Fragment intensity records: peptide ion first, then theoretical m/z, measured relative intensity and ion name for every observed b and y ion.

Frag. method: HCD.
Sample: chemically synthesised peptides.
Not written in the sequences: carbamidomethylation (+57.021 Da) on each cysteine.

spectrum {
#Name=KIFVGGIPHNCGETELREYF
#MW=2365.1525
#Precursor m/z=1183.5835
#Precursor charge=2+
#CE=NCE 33
peak_mz    abundance  annotation
242.1863   90         b2
389.2547   170        b3
488.3231   180        b4
545.3446   80         b5
602.3661   350        b6
614.2933   100        y4
715.4501   869        b7
727.3774   390        y5
777.8357   250        y12 2+
826.3621   999        y13 2+
856.4199   100        y6
939.9256   170        y16 2+
949.5618   80         b9
954.9911   60         b17 2+
957.4677   200        y7
989.4598   110        y17 2+
1019.5124  30         b18 2+
1062.9940  340        y18 2+
1086.5103  80         y8
1101.0441  100        b19 2+
1119.5360  70         y19 2+
1143.5317  190        y9
1303.5624  190        y10
1417.6052  200        y11
1651.7169  240        y13
}

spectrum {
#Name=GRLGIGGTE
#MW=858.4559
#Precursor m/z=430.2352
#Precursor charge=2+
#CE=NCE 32
peak_mz    abundance  annotation
148.0604   999        y1
214.1299   140        b2
249.1081   310        y2
306.1296   20         y3
306.1848   10         b7 2+
327.2139   50         b3
356.7086   40         b8 2+
384.2354   210        b4
497.3195   529        b5
554.3409   619        b6
611.3624   859        b7
712.4100   300        b8
}

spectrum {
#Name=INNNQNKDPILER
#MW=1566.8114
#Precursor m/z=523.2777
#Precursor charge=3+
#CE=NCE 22
peak_mz    abundance  annotation
175.1190   20         y1
228.1343   150        b2
304.1616   30         y2
314.1949   340        y5 2+
342.1772   20         b3
371.7083   30         y6 2+
413.7119   10         b7 2+
417.2456   210        y3
435.7558   20         y7 2+
456.2201   10         b4
471.2254   380        b8 2+
492.7773   50         y8 2+
519.7518   70         b9 2+
530.3297   80         y4
556.8066   30         y9 2+
576.2938   40         b10 2+
584.2787   20         b5
613.8280   110        y10 2+
627.3824   470        y5
632.8359   10         b11 2+
670.8495   689        y11 2+
698.3217   20         b6
727.8710   999        y12 2+
742.4094   90         y6
826.4166   10         b7
941.4435   100        b8
}

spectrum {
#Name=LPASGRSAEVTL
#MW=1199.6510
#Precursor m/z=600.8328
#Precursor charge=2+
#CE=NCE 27
peak_mz    abundance  annotation
132.1019   70         y1
211.1441   130        b2
233.1496   539        y2
282.1812   60         b3
332.2180   30         y3
369.2133   30         b4
435.2274   120        b9 2+
484.7616   320        b10 2+
535.2855   559        b11 2+
544.2908   999        y11 2+
582.3358   10         b6
740.4050   30         b8
832.4523   70         y8
869.4476   230        b9
919.4843   180        y9
968.5160   559        b10
990.5214   380        y10
1069.5636  110        b11
1087.5742  150        y11
}

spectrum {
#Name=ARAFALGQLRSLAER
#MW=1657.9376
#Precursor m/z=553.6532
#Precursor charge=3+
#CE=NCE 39
peak_mz    abundance  annotation
175.1190   999        y1
228.1455   130        b2
299.1826   60         b3
304.1616   40         y2
315.6897   20         b6 2+
344.2005   110        b7 2+
366.2116   30         y6 2+
375.1987   120        y3
408.2298   10         b8 2+
422.7536   40         y7 2+
446.2510   90         b4
486.7829   20         y8 2+
488.2827   120        y4
515.2936   120        y9 2+
517.2881   430        b5
542.8223   110        b10 2+
571.8356   160        y10 2+
575.3148   370        y5
586.3384   100        b11 2+
607.3542   310        y11 2+
630.3722   200        b6
642.8804   100        b12 2+
678.3989   150        b13 2+
680.8884   300        y12 2+
687.3937   220        b7
716.4070   619        y13 2+
742.9202   210        b14 2+
815.4523   160        b8
928.5363   30         b9
}

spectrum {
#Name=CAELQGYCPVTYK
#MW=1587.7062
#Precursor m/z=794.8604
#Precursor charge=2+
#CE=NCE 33
peak_mz    abundance  annotation
147.1128   70         y1
232.0750   480        b2
310.1761   100        y2
361.1176   999        b3
411.2238   250        y3
474.2017   120        b4
510.2922   20         y4
602.2603   30         b5
607.3450   450        y5
659.2817   20         b6
767.3756   170        y6
822.3451   20         b7
930.4390   100        y7
987.4604   490        y8
1115.5190  170        y9
1228.6030  150        y10
1357.6456  80         y11
}

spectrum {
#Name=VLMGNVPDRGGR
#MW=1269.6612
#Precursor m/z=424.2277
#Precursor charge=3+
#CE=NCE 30
peak_mz    abundance  annotation
175.1190   20         y1
213.1598   90         b2
223.1351   80         y4 2+
289.1619   30         y3
329.1750   30         y6 2+
378.7092   20         y7 2+
435.7307   20         y8 2+
445.2630   40         y4
464.2414   220        y9 2+
515.2646   10         b5
529.7617   999        y10 2+
586.3036   250        y11 2+
657.3427   30         y6
}

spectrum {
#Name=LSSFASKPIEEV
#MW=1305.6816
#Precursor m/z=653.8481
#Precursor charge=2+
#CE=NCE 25
peak_mz    abundance  annotation
118.0863   190        y1
201.1234   370        b2
247.1288   180        y2
376.1714   120        y3
435.2238   140        b4
489.2555   20         y4
506.2609   130        b5
510.2740   30         y9 2+
530.7873   60         b10 2+
553.7900   50         y10 2+
586.3083   390        y5
593.2930   50         b6
595.3086   270        b11 2+
597.3060   110        y11 2+
714.4033   150        y6
721.3879   100        b7
801.4352   529        y7
818.4407   20         b8
872.4724   999        y8
931.5247   180        b9
1019.5408  250        y9
1060.5674  330        b10
1106.5729  380        y10
1189.6100  120        b11
1193.6049  150        y11
}